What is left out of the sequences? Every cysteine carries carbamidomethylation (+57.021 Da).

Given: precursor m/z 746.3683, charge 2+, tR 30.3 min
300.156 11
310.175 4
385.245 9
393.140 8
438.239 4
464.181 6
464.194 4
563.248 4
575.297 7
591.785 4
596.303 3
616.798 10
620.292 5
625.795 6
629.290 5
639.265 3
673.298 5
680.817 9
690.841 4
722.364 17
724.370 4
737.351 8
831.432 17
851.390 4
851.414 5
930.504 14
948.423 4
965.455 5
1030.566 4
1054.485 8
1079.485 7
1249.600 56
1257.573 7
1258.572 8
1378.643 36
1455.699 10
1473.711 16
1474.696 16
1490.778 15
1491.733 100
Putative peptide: IQ(deam)GLNNEFHQYK
Probability: 98%
Close rivals: none in contention
Modifications: deamidation on Q2
Chemical formula: C67H98N18O21
Theoretical neutral mass: 1490.7154 Da
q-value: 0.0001
Protein: DUF3472 domain-containing protein (D1632_14290, A0A3M7LB49)
Protein positions: 491-502
Assignments: precursor 1491.733 | y10 1249.600 | y11 1378.643 | y5 722.364 | b3 300.156 | y10-17^2 616.798 | y11-18^2 680.817 | precursor-18^2 737.351 | b9 1054.485 | y4 575.297 | y8 1079.485 | y7 965.455 | y6 851.414 | y7-17 948.423 | y3 438.239 | b10^2 591.785 | y2 310.175

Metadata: In terms of species, the sample is from Chryseobacterium nematophagum. Recorded for this sample: material: culture supernatant (secreted proteins); genotype: wild type; time: overnight culture; extract: TCA precipitation. The digest was prepared with trypsin. Mass spectrometer used: timsTOF HT.